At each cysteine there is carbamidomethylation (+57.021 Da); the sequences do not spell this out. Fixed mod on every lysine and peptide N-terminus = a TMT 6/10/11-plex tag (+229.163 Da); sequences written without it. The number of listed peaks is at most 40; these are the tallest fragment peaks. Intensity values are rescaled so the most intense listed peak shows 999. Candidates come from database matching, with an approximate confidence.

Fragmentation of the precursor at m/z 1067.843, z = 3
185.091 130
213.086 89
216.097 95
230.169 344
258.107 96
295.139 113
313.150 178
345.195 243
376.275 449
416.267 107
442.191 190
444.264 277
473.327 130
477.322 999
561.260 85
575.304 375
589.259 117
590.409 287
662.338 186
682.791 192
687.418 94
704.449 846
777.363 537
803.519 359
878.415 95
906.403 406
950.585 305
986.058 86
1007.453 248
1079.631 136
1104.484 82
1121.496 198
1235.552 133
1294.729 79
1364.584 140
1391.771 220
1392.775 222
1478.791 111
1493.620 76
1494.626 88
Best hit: DVMSDETNNEETESPSQEFVNITK (99%)
Modifications: only the fixed ones
Formula: C128[13C]8H215N31[15N]2O53S
Precursor neutral mass: 3200.507 Da
Peaks accounted for: y1 = 376.275; y2 = 477.322; y3 = 590.409; y4 = 704.449; y5 = 803.519; y6 = 950.585; y7 = 1079.631; y9 = 1294.729; y10 = 1391.771; y11 = 1478.791; b1 = 345.195; b2 = 444.264; b3 = 575.304; b4 = 662.338; b5 = 777.363; b6 = 906.403; b7 = 1007.453; b8 = 1121.496; b9 = 1235.552; b10 = 1364.584; b11 = 1493.620; y4-NH3 = 687.418; a2 = 416.267; a6 = 878.415; internal SP = 185.091; internal TN = 216.097; internal QE = 258.107; internal PSQ-H2O = 295.139; internal PSQ = 313.150; internal PSQE = 442.191; internal PSQEF = 589.259; whole tag = 230.169; y10 M+1 = 1392.775; b11 M+1 = 1494.626

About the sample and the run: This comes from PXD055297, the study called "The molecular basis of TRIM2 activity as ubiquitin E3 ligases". Species in the dataset: Homo sapiens and Mus musculus. Digest: trypsin. Frag. method: HCD.